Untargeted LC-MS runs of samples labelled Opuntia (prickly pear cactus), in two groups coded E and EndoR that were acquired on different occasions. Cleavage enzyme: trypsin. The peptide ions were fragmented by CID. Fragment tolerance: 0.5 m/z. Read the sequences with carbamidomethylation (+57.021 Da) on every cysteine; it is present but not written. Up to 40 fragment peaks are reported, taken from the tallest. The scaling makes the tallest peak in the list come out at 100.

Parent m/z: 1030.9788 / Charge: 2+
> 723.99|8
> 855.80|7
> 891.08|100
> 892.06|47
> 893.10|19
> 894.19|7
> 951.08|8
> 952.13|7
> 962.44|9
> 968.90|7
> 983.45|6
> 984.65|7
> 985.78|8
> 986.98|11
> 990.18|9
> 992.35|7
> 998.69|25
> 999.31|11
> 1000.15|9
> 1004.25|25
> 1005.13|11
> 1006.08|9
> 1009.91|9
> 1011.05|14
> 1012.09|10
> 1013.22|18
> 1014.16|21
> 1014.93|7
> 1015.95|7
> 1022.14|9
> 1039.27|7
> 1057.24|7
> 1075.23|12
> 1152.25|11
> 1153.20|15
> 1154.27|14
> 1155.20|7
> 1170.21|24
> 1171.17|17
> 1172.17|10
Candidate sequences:
1. QIDNAQASSAALPSTNDDSR (60%)
Matched peaks:
b7-NH3 723.99
y8 891.08
y8 13C 892.06
y9 1004.25
y9 13C 1005.13
b11-H2O 1039.27
y10 1075.23
b12-H2O 1152.25
b12 1170.21
b12 13C 1171.17